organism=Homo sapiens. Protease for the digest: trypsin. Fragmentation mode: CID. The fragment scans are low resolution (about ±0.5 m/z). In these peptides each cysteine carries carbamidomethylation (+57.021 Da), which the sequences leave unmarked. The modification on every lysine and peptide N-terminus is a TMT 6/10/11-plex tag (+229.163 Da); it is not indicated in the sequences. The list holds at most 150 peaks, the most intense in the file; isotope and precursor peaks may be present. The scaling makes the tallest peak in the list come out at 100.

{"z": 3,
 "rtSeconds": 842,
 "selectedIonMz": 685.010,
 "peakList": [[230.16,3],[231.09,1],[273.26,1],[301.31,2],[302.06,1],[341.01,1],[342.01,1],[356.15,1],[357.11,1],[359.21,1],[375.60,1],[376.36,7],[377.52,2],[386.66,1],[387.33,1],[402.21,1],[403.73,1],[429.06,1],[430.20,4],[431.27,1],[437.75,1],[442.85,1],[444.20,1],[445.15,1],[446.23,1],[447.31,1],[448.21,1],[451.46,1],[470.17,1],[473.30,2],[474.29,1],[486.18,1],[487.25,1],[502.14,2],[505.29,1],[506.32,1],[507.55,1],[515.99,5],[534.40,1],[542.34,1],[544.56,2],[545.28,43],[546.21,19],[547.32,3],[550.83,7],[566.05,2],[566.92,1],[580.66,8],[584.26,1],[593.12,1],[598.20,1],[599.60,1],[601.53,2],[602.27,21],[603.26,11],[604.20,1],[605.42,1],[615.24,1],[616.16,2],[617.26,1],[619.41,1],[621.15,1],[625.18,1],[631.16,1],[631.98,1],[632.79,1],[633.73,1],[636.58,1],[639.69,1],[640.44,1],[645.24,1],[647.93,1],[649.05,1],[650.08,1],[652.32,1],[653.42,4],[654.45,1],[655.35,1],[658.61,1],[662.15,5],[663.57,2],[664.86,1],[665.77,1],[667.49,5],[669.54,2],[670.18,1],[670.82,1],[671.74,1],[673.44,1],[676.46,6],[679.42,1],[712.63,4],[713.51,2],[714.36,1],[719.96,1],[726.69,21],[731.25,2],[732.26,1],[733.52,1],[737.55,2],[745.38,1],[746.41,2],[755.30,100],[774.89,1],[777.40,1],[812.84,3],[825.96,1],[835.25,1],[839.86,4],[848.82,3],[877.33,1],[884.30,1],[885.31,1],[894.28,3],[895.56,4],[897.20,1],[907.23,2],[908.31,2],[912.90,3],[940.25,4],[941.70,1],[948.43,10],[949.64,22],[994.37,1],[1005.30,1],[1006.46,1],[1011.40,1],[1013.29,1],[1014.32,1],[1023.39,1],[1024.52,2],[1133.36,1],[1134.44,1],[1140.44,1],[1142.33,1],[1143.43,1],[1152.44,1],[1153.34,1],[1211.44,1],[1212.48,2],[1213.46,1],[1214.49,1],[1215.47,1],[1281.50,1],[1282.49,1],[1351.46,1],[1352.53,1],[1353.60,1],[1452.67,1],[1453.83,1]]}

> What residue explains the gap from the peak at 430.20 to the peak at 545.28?
gap=115.08; residue=aspartate (D); residue mass=115.03

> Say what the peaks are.
- 376.36: y1
- 602.27: y3
- 894.28: y5
- 812.84: y11^2+
- 430.20: b2
- 545.28: b3
- 515.99: b7^2+
- 580.66: b8^2+
- 662.15: b9^2+
- 726.69: b10^2+
- 839.86: b12^2+
- 755.30: y10^2+ or b5-NH3
- 377.52: y1 isotope
- 431.27: b2 isotope
- 546.21: b3 isotope
- 603.26: y3 isotope

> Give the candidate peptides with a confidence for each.
* AEDAREEEYEPEK: 99%

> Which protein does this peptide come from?
Microtubule-associated protein 1B (MAP1B, P46821), residues 1026 to 1038.

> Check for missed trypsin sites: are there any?
1 missed: after R5.